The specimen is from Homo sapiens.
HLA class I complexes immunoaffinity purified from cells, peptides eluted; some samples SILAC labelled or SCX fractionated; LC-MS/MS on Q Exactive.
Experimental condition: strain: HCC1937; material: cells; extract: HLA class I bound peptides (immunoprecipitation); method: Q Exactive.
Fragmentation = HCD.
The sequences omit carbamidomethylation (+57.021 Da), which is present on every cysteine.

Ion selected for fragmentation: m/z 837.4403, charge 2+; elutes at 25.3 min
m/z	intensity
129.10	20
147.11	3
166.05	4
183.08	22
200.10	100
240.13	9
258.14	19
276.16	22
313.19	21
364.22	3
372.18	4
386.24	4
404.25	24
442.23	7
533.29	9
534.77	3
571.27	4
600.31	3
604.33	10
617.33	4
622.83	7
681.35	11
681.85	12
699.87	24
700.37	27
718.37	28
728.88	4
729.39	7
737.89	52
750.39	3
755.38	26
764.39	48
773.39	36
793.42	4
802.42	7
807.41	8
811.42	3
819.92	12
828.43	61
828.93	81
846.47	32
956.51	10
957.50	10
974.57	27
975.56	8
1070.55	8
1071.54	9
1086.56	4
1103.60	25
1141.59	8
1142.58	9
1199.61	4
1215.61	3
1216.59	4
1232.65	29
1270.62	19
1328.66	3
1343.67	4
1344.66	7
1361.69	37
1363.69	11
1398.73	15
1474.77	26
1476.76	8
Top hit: AQIEEEKKNAEKEK
Est. probability: 99%
Modified residues: none
Calculated monoisotopic mass: 1672.8632 Da
Matched intensity: 84%
Cleavages seen: 12 of 13
Protein: N-alpha-acetyltransferase 15, NatA auxiliary subunit (NAA15, Q9BXJ9)
Location: 606-619
Observed mass: 1672.866 Da
Order taken from the database: A1-Q2
Annotation:
129.10 → y(1)-H2O
147.11 → y(1)
183.08 → b(2)-NH3
200.10 → b(2)
258.14 → y(2)-H2O
276.16 → y(2)
313.19 → b(3)
372.18 → internal IEE
386.24 → y(3)-H2O
404.25 → y(3)
442.23 → b(4)
533.29 → y(4)
571.27 → b(5)
604.33 → y(5)
681.35 → y(11)(2+)
681.85 → y(11)(2+) M+1
699.87 → b(12)(2+)
700.37 → y(6)-H2O
718.37 → y(6)
728.88 → y(12)-H2O(2+)
729.39 → y(12)-NH3(2+)
737.89 → y(12)(2+)
755.38 → b(13)-H2O(2+)
764.39 → b(13)(2+)
793.42 → y(13)-NH3(2+)
828.43 → precursor-H2O(2+)
828.93 → precursor-NH3(2+)
846.47 → y(7)
956.51 → b(8)
974.57 → y(8)
1070.55 → b(9)
1103.60 → y(9)
1141.59 → b(10)
1215.61 → y(10)-NH3
1232.65 → y(10)
1270.62 → b(11)
1343.67 → y(11)-H2O
1344.66 → y(11)-NH3
1361.69 → y(11)
1398.73 → b(12)
1474.77 → y(12)